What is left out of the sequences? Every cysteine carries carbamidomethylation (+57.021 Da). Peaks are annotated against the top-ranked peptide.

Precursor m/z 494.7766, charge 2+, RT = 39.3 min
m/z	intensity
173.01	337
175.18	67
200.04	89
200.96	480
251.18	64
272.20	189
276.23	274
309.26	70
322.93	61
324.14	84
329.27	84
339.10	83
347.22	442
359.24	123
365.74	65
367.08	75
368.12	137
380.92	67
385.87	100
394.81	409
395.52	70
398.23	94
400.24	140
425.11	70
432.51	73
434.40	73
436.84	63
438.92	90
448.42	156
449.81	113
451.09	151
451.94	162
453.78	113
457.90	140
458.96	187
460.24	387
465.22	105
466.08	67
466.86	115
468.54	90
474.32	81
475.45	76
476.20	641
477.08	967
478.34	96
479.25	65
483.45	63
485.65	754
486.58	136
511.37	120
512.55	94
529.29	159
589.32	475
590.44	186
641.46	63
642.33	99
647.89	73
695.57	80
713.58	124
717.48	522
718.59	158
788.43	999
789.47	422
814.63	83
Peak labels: y1 +R at 175.18, y2 +T at 276.23, y3 +A at 347.22, y4 +I at 460.24, y5 +E at 589.32, y6 +Q at 717.48, y6 2+ at 359.24, y7 +A at 788.43, y7 2+ at 394.81, b3 +SLA at 272.20, b4 +Q at 400.24, b5 +E at 529.29, b6 +I at 642.33, a2 at 173.01, parent-H2O 2+ at 485.65, y5 isotope at 590.44, y6 isotope at 718.59, y7 isotope at 789.47
Best match: SLAQEIATR
Certainty: 0.99
Other possibilities: none close
Modifications: none; Chemical formula: C41H73N13O15; Calculated monoisotopic mass: 987.5349 Da; Precursor mass error: +3.8 ppm; Explained intensity: 50%; Cleavages seen: 7 of 8; Observed mass: 987.539 Da; Order not shown by the fragments: S1-L2

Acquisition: Digestion of the proteins employed trypsin. Instrument = LTQ Orbitrap Elite. Fragment masses are of low resolution, good to about 0.5 m/z.